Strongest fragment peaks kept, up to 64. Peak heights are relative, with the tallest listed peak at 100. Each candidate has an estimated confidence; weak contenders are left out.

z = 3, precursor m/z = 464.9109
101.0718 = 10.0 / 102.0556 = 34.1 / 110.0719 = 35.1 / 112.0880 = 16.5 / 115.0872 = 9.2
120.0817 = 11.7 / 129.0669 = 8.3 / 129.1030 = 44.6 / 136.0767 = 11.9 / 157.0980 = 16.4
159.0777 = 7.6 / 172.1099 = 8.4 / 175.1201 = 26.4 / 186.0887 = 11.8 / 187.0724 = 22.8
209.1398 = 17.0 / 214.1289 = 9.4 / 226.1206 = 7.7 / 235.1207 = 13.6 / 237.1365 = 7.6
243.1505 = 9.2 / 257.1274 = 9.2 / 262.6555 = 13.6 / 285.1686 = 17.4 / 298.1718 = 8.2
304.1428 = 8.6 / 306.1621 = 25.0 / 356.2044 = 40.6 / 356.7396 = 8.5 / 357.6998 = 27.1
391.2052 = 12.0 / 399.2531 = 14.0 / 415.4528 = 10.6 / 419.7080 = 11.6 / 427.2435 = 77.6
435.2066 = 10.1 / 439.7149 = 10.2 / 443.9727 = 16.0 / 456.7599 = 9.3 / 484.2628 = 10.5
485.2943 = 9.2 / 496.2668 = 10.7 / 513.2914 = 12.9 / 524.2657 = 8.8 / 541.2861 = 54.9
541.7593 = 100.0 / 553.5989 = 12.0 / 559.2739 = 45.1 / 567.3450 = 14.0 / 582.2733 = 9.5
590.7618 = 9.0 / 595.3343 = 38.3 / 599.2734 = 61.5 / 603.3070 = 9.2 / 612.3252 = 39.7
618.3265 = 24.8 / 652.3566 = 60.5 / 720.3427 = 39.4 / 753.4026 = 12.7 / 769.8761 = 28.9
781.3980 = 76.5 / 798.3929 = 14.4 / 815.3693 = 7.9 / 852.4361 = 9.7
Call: no reliable match
Measured neutral mass: 1391.711 Da

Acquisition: Sampled organism(s): Acididesulfobacillus acetoxydans. Conditions of this sample: strain: DSM 29876; material: cells; medium: anoxic basal medium with glycerol and yeast extract; time: mid-exponential phase; treatment: nitrate as electron acceptor (20 mM nitrate). The proteins had been digested by trypsin. The measurements used Orbitrap Exploris 480 as the mass spectrometer and HCD for fragmentation.